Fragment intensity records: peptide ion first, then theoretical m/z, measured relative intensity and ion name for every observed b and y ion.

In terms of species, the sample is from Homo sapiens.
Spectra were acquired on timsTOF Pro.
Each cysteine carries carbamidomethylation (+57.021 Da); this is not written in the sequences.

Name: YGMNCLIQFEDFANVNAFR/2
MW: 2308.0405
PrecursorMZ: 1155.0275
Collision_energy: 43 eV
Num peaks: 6
507.267 33 y4
606.336 19 y5
720.379 100 y6
938.484 33 y8
1371.571 18 b11
1457.681 70 y12

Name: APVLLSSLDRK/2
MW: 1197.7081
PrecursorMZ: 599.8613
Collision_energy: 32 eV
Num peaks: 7
494.334 29 b5
531.325 100 y4
581.366 68 b6
705.389 71 y6
818.473 65 y7
931.557 77 y8
1030.625 100 y9

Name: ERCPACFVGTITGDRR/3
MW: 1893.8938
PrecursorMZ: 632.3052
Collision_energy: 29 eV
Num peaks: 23
387.655 38 b6^2+
409.728 46 y7^2+
438.238 43 y8^2+
446.182 11 b3
461.189 100 b7^2+
487.773 46 y9^2+
503.268 53 y4
510.723 36 b8^2+
561.307 70 y10^2+
604.316 48 y5
614.271 64 b5
696.824 44 b12^2+
717.400 56 y6
725.367 41 y13^2+
774.302 33 b6
805.382 55 y14^2+
818.448 39 y7
860.898 40 b15^2+
921.371 31 b7
974.538 69 y9
1077.460 8 b9
1178.508 18 b10
1564.688 10 b14

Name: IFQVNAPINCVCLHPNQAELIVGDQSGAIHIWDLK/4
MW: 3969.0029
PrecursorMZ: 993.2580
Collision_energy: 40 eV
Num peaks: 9
261.160 71 b2
488.287 50 b4
561.303 100 y4
570.314 76 y10^2+
674.387 88 y5
1052.589 41 y9
1266.149 57 b22^2+
1267.679 57 y11
1439.728 90 y13

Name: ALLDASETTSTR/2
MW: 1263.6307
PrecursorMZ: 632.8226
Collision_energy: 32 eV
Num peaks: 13
276.167 74 y2
298.213 30 b3
363.199 20 y3
413.239 65 b4
464.246 25 y4
484.277 61 b5
565.294 62 y5
694.337 58 y6
781.369 25 y7
852.406 100 y8
967.433 72 y9
1080.517 24 y10
1193.601 70 y11

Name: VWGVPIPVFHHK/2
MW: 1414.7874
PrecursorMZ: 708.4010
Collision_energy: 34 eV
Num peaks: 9
286.155 55 b2
343.176 60 b3
421.231 100 y3
442.245 58 b4
764.420 82 y6
877.504 48 y7
974.557 68 y8
1130.647 15 y10
1132.630 15 b10

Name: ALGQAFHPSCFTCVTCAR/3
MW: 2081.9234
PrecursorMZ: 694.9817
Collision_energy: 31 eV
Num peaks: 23
370.208 7 b4
406.187 13 y3
434.194 38 y7^2+
507.234 39 y4
606.303 26 y5
659.306 56 b12^2+
679.786 48 y11^2+
725.373 23 b7
748.316 19 y12^2+
766.333 40 y6
821.850 18 y13^2+
822.426 33 b8
857.368 51 y14^2+
867.381 18 y7
921.398 28 y15^2+
949.908 100 y16^2+
1006.450 31 y17^2+
1014.450 39 y8
1216.557 28 b11
1261.512 13 y10
1317.604 14 b12
1358.565 32 y11
1477.635 14 b13

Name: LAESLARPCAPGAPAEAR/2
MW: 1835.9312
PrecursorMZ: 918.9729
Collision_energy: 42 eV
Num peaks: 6
401.203 62 b4
741.425 36 b7
768.400 33 y8
839.437 77 y9
1069.546 100 b10
1096.520 39 y11

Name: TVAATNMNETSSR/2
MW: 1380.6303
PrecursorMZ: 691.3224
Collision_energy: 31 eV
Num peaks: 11
349.183 41 y3
444.245 70 b5
450.231 61 y4
558.288 100 b6
693.316 97 y6
824.357 14 y7
938.400 37 y8
1033.462 34 b10
1039.447 67 y9
1110.484 56 y10
1181.521 47 y11

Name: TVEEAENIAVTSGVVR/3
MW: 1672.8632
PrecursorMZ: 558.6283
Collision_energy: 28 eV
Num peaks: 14
274.187 76 y2
430.277 31 y4
508.298 73 y10^2+
517.309 87 y5
530.246 77 b5
618.357 100 y6
659.288 66 b6
717.425 66 y7
737.381 45 y14^2+
773.331 62 b7
788.462 63 y8
886.415 41 b8
957.452 44 b9
1056.521 52 b10

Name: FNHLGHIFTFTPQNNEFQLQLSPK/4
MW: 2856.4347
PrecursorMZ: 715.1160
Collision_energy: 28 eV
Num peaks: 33
244.166 57 y2
331.198 42 y3
343.216 59 y6^2+
407.245 100 y7^2+
444.282 10 y4
480.779 62 y8^2+
483.751 84 b8^2+
512.262 39 b4
534.275 33 b9^2+
572.340 40 y5
607.809 49 b10^2+
658.333 72 b11^2+
659.344 35 y11^2+
685.424 35 y6
706.342 53 b6
706.859 82 b12^2+
770.888 64 b13^2+
771.899 40 y13^2+
813.483 74 y7
827.910 27 b14^2+
884.931 97 b15^2+
949.453 46 b16^2+
960.551 50 y8
966.494 84 b8
1022.987 59 b17^2+
1067.542 26 b9
1087.016 36 b18^2+
1089.594 11 y9
1203.637 22 y10
1207.587 50 b20^2+
1264.130 31 b21^2+
1315.658 9 b11
1317.680 49 y11